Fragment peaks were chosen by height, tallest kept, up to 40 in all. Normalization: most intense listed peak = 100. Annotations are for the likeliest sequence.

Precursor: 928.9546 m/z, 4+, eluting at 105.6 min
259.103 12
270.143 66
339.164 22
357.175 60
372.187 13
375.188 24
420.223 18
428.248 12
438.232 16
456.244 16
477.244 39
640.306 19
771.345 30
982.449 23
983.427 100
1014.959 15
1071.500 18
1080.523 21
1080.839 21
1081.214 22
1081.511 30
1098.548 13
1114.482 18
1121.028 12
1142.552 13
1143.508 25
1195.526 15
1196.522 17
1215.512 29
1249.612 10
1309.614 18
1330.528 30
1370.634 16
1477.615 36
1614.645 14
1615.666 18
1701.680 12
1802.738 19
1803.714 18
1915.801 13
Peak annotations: y3 +WSK at 420.223, y4 +G at 477.244, y5 +Y at 640.306, y6 +M at 771.345, y8 +PD at 983.427, y9 +M at 1114.482, y10 +T at 1215.512, y11 +D at 1330.528, y12 +F at 1477.615, y13 +H at 1614.645, y14 +S at 1701.680, y15 +T at 1802.738, y16 +L at 1915.801, y17++ +L at 1014.959, y18++ +L at 1071.500, y19++ +V at 1121.028, y23++ at 1370.634, y28+++ at 1080.523, y30+++ +SV at 1142.552, b4 at 375.188, b30+++ at 1098.548, b3-H2O at 270.143, b4-H2O at 357.175, b5-H2O at 456.244, int(GSN) at 259.103, int(KEN) at 372.187
Peptide matches:
  TSVSVGSNLKENQQVLLLTSHFDTMPDMYGWSK (confidence 99%)
Modified residues: none | Precursor mass error: -0.5 ppm | Explained intensity: 72% | From protein: Penicillin-binding protein PBP2X (pbp2x, A0AAX1K0V7) | Position in protein: 670-702 | Organism: Streptococcus mutans | Measured neutral mass: 3711.789 Da | Stretches of unproven order: T1-V3, G6-K10, E11-Q14, P26-D27, W31-K33

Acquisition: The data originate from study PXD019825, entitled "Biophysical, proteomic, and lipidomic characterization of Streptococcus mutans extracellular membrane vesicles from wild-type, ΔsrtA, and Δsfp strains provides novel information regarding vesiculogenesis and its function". This sample is of Streptococcus mutans serotype C origin. Proteolysis was carried out with trypsin. Spectra from Q Exactive HF.